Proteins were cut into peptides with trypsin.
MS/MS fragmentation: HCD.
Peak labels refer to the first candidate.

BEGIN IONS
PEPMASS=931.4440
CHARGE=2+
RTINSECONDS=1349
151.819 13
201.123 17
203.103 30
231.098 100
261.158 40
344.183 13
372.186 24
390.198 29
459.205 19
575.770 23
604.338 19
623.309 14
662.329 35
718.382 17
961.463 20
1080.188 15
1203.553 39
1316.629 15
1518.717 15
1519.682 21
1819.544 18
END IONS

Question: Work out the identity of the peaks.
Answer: [(261.158, "y2 +NK"), (390.198, "y3 +E"), (604.338, "y5 +TI"), (718.382, "y6 +N"), (961.463, "y8 +NE"), (1203.553, "y10 +NQ"), (1316.629, "y11 +L"), (1518.717, "y13 +DS"), (231.098, "b2 +TE"), (344.183, "b3 +L"), (459.205, "b4 +D"), (372.186, "y3-H2O"), (203.103, "a2"), (201.123, "SL internal")]

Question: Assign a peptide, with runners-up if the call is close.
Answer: TELDSLNQNENTIENK
Confidence: 99%

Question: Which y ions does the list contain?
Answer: y2, y3, y5, y6, y8, y10, y11 and y13.